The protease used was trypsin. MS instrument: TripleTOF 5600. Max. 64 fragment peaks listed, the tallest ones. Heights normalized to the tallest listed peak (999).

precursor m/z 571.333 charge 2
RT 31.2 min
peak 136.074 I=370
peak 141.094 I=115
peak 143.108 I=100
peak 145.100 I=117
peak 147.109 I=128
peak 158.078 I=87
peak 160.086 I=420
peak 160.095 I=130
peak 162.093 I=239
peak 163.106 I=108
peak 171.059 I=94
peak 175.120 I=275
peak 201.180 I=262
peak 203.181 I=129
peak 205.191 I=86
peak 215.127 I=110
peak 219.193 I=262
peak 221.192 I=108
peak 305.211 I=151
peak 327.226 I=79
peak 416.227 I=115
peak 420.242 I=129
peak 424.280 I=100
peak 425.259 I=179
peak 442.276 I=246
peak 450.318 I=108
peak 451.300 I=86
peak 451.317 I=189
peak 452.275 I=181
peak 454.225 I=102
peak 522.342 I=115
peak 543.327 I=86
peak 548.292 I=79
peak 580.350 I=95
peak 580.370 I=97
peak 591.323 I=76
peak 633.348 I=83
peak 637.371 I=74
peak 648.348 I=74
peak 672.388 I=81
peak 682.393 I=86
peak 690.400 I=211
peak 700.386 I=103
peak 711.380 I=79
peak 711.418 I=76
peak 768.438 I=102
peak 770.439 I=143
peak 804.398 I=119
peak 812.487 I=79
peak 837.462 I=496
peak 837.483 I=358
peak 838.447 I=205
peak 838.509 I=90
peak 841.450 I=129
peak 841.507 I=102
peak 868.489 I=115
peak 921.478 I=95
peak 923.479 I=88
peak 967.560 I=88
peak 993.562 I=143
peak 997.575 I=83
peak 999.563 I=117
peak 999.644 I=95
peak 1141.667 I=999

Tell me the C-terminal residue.
Arginine, i.e. R.

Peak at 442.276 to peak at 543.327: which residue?
The spacing comes out at 101.051. That corresponds to threonine (T), residue mass 101.048.

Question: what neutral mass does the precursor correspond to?
1140.651 Da; that is (m/z − 1.00728) times 2.

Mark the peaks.
175.120: y1+; 305.211: cleaved tag; 424.280: a1+; 425.259: y4-NH3+; 442.276: y4+; 452.275: b1+; 543.327: y5+; 672.388: y6-H2O+; 682.393: b3-H2O+; 690.400: y6+; 700.386: b3+; 868.489: b5+; 967.560: b6+; 1141.667: prec+

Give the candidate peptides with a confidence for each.
1) [iTRAQ8plex]-FFTPAVR (0.98)

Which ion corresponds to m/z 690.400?
m/z 690.400 is assigned as y6+, that is, the last 6 residues (FTPAVR), charge 1+.

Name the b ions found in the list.
b1, b3, b5 and b6.